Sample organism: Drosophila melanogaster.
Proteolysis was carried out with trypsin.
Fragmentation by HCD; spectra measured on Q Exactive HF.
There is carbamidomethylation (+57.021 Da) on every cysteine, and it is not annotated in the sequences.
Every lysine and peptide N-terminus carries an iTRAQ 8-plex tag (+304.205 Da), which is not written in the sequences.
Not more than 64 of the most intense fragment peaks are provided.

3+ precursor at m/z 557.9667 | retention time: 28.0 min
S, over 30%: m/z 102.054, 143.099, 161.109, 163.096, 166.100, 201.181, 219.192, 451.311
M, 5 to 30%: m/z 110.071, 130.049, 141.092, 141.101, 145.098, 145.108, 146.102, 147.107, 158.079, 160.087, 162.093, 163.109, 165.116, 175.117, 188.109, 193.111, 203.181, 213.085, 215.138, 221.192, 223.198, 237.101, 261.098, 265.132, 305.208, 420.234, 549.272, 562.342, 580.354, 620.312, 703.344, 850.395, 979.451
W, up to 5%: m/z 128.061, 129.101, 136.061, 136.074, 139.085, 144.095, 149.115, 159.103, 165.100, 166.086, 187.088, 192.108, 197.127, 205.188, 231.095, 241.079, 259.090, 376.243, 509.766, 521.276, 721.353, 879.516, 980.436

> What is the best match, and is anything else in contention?
DEATEEIEK
Estimated confidence: 99%

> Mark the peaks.
immonium E at 102.05, y1 at 451.31, y2 at 580.35, b1 at 420.23, b3 at 620.31, b2 at 549.27, intact tag at 305.21, b6 at 979.45, b5 at 850.40, b4-H2O at 703.34, y2-H2O at 562.34, b4 at 721.35, a2 at 521.28

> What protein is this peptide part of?
V-type proton ATPase subunit G (Vha13, Q9XZH6), residues 38 to 46.

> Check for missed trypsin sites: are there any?
No missed cleavages.

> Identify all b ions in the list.
b1, b2, b3, b4, b5 and b6.